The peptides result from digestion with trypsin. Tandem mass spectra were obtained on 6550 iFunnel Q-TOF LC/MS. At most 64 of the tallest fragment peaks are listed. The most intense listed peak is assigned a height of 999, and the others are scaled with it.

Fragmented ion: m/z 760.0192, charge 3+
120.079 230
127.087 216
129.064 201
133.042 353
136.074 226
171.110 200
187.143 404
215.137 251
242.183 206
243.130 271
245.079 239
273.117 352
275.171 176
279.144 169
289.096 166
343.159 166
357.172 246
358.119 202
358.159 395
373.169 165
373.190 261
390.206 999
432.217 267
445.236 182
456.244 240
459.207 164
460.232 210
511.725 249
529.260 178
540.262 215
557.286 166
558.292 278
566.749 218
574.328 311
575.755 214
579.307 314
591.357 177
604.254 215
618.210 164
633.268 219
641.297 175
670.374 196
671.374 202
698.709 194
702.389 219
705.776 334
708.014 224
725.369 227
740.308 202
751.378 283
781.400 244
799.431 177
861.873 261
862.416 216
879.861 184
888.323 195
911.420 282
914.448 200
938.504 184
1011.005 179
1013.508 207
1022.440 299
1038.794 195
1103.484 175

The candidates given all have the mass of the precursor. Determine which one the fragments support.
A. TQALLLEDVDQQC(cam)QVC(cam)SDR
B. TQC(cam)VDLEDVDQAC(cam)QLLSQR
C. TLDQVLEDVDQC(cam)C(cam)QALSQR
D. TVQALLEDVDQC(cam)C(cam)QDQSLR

Best fit: C
The b and y ions that match come to 0 for A, 1 for B, 14 for C and 0 for D.

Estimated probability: 99%
Interpreted peaks: C(cam) immonium (133.042) | a2 (187.143) | b2 (215.137) | int DQV (343.159) | int LDQ (357.172) | int LED (358.159) | y3 (390.206) | int LDQV (456.244) | y8++ (511.725) | b5-NH3 (540.262) | b5 (557.286) | y9-H2O++ (566.749) | y5 (574.328) | y9++ (575.755) | y10++ (633.268) | b6 (670.374) | y6 (702.389) | y12++ (740.308) | b7-H2O (781.400) | y7 (862.416) | b8 (914.448) | b9 (1013.508) | y8 (1022.440)